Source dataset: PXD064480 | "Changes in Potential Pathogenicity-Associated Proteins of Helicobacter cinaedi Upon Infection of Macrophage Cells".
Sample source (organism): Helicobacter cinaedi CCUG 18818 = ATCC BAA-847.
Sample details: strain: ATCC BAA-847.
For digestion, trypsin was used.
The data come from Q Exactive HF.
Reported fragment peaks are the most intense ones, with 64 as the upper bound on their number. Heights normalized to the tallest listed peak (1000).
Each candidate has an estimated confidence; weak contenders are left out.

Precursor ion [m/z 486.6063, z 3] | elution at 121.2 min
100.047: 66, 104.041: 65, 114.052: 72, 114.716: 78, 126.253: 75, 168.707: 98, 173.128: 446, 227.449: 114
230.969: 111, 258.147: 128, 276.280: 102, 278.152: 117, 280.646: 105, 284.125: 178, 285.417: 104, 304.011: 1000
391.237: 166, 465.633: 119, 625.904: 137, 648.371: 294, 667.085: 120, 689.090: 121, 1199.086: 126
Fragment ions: y2+ = 278.152; y3+ = 391.237; y6+ = 648.371; a2+ = 173.128; int. ISG = 258.147; int. PAD = 284.125
Candidates, best first:
* SINPADVISGILMK, probability 0.60
Neutral mass: 1456.797 Da